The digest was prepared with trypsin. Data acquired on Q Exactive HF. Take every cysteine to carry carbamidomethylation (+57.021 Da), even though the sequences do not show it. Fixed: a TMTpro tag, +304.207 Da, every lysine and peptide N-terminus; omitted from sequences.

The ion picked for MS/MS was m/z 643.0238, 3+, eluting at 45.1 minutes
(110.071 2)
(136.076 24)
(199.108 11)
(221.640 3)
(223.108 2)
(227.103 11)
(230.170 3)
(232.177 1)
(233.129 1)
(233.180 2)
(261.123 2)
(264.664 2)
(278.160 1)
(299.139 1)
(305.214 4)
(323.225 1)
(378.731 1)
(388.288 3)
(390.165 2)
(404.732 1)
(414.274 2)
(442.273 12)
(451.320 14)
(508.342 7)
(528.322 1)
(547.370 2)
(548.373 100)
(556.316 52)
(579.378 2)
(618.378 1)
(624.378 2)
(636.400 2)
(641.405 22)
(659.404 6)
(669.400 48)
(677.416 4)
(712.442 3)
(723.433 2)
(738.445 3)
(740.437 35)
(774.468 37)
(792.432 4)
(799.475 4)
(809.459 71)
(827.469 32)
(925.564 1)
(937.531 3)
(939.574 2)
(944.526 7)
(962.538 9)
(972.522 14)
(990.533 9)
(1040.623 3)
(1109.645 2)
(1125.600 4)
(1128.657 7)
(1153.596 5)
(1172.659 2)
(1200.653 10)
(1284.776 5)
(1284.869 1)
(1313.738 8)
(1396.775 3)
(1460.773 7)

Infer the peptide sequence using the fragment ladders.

With a charge of 3+, the precursor at m/z 643.0238 amounts to 1926.050 Da as a neutral molecule.

For the y series, read from the C-terminus and start from water plus a proton (19.018):
y1 451.320: +432.302 = K(+304.21)
y2 548.373: +97.053 = P
y3 677.416: +129.043 = E
y4 774.468: +97.052 = P
y5 937.531: +163.063 = Y
Subtracting the last y ion from MH+: 989.53 = an unassigned stretch

b series, read from the N-terminus, beginning at a proton (1.007):
b1 442.273: +441.266 = H with the terminal +304.21
b2 556.316: +114.043 = N
b3 669.400: +113.084 = L/I
b4 740.437: +71.037 = A
b5 827.469: +87.032 = S
b6 990.533: +163.064 = Y
b7 1153.596: +163.063 = Y

For the matched peptide, HNLASYYPEPK, the calculated mass is 1926.050 Da. Caveat: nothing in these steps tells L from I.

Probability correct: 0.99
Peaks accounted for:
451.320,y1
548.373,y2
677.416,y3
774.468,y4
937.531,y5
442.273,b1
221.640,b1++
556.316,b2
669.400,b3
740.437,b4
827.469,b5
990.533,b6
1153.596,b7
659.404,y3-H2O
378.731,y4-H2O++
809.459,b5-H2O
972.522,b6-H2O
414.274,a1
528.322,a2
641.405,a3
712.442,a4
799.475,a5
962.538,a6
1125.600,a7
199.108,internal PE-CO
227.103,internal PE
233.129,internal YP-CO
261.123,internal YP
390.165,internal YPE
110.071,immonium H
136.076,immonium Y
305.214,cleaved tag